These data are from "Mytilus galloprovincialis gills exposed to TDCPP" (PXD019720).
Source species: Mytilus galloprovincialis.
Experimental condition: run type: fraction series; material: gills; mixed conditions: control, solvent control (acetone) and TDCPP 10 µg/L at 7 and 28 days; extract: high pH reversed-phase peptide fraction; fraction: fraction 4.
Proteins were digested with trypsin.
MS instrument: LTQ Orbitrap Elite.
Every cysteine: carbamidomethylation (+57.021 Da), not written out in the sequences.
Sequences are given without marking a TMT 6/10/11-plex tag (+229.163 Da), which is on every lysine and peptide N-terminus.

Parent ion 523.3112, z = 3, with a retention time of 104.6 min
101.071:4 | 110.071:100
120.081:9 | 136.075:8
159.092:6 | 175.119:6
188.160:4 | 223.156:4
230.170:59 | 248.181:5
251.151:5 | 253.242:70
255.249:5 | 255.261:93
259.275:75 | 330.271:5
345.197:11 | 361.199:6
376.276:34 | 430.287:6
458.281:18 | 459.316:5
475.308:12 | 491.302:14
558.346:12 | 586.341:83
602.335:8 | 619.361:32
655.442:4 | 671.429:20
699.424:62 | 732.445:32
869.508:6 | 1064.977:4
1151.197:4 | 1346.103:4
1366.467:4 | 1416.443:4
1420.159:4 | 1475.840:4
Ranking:
  DLQLHLQDK	0.99
PTMs: only the fixed ones | Molecular formula: C64[13C]8H120N16[15N]2O20 | Calculated mass: 1566.9135 Da | Error: -1.1 ppm | Share of listed intensity explained: 60% | Cleavages seen: 8 of 8 | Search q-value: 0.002 | Protein match: Centriolin (MGAL_10B019106, A0A8B6DEI8) | Precursor neutral mass: 1566.912 Da | Stretches of unproven order: none
Ions assigned: 101.071 immonium Q; 110.071 immonium H; 223.156 internal LH-CO; 230.170 whole tag; 251.151 internal LH; 345.197 b1; 376.276 y1; 430.287 a2; 458.281 b2; 491.302 y2; 558.346 a3; 586.341 b3; 602.335 y3-NH3; 619.361 y3; 671.429 a4; 699.424 b4; 732.445 y4; 869.508 y5